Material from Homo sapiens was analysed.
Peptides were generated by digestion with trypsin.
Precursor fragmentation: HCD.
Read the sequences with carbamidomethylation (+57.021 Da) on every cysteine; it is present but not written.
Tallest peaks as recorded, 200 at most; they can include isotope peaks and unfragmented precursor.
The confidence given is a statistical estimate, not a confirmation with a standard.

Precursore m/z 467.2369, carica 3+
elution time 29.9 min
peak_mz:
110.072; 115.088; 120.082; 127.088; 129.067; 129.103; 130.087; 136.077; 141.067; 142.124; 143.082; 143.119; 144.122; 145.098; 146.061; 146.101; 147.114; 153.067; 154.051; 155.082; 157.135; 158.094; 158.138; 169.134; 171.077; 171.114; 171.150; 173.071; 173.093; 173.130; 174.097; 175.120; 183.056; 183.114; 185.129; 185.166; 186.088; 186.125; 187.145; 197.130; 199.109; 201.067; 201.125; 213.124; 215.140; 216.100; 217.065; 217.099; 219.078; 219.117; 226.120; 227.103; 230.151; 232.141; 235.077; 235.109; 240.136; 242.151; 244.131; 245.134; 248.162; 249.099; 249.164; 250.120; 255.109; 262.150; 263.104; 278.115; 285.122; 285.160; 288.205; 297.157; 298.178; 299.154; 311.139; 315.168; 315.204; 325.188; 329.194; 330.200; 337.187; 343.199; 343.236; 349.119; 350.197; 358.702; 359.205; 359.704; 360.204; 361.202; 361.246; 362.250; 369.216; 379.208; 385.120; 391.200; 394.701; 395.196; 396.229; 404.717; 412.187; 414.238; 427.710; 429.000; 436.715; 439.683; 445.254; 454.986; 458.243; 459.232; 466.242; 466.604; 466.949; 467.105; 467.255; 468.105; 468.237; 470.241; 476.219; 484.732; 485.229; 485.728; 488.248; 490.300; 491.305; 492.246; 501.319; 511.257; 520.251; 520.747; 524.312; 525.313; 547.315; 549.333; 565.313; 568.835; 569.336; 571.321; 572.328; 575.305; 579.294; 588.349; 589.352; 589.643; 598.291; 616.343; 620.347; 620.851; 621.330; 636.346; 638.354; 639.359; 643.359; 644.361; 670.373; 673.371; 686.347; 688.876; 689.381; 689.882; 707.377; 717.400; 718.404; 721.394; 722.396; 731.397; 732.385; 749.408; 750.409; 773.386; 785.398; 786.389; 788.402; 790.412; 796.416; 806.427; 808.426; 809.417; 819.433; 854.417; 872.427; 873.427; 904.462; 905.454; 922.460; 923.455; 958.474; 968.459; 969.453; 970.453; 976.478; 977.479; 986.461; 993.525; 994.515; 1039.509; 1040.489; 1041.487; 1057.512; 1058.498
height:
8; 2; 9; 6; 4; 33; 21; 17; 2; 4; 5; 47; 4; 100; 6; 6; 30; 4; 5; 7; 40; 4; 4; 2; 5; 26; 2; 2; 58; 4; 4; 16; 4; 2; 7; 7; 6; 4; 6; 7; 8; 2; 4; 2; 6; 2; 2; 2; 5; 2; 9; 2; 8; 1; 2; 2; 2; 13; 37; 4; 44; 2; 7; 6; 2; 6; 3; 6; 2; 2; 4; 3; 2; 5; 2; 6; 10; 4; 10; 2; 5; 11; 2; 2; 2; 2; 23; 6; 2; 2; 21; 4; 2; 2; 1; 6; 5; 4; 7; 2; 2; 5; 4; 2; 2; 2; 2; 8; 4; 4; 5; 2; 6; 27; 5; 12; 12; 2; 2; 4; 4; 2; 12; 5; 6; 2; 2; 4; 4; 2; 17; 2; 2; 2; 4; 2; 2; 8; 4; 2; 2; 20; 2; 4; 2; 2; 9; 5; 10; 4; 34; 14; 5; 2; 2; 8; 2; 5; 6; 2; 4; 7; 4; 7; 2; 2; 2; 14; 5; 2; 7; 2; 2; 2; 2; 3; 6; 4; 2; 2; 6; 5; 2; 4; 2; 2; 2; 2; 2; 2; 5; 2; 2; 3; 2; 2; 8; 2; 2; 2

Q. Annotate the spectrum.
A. 145.098 [a2]; 173.093 [b2]; 143.119 [internal AV-28]; 248.162 [y2]; 244.131 [b3]; 638.354 [y5]; 129.103 [y1-18]; 147.114 [y1]; 171.114 [internal AV]; 130.087 [y1-17]; 361.246 [y3]; 524.312 [y4]; 136.077 [Imm-Y]; 639.359 [y5+i]; 242.151 [internal AAV]; 343.199 [b4]; 315.204 [a4]; 621.330 [y5-17]; 226.120 [b3-18]; 620.347 [y5-18]; 230.151 [y2-18]; 197.130 [internal LT-18]; 785.398 [y6]; 721.394 [y6-64]; 396.229 [b5-18]; 155.082 [b2-18]; 249.164 [y2+i]; 215.140 [internal LT]; 186.088 [internal AN]; 146.101 [a2+i]; 391.200 [internal NYL]; 250.120 [internal NY-28]; 808.426 [y7-64]; 872.427 [y7]; 187.145 [internal LT-28]; 278.115 [internal NY]; 414.238 [b5]; 873.427 [y7+i]; 143.082 [internal AA]; 158.094 [internal AN-28]; 485.229 [y8-17^2]; 427.710 [y7-18^2]; 245.134 [b3+i]; 484.732 [y8-18^2]; 362.250 [y3+i]; 520.251 [y9-18^2]; 511.257 [b6-17]; 144.122 [internal AV-28+i]; 325.188 [b4-18]; 174.097 [b2+i]; 485.728 [y8-17^2+i]; 492.246 [internal NYLT]; 404.717 [y7-64^2]; 1057.512 [y9]; 343.236 [y3-18]; 285.160 [internal VAN]; 235.077 [internal SM(+15.99)]; 115.088 [internal AA-28]; 525.313 [y4+i]; 349.119 [internal NSM(+15.99)]; 968.459 [y8-18]; 436.715 [y7^2]; 854.417 [y7-18]; 722.396 [y6-64+i]; 217.065 [internal SM(+15.99)-18]; 598.291 [b7-17]; 986.461 [y8]

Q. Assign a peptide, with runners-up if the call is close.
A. TAAVANSM(+15.99)NYLTK (0.99)

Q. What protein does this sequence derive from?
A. UDP-glucose:glycoprotein glucosyltransferase 1 (UGGT1, Q9NYU2), residues 732 to 744.

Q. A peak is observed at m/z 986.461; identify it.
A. The ion y8 accounts for m/z 986.461: the last 8 residues (NSMNYLTK), charge 1+.

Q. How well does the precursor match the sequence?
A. The expected m/z is 467.2344, making the error +5.4 ppm.

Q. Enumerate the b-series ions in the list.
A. b2, b3, b4 and b5.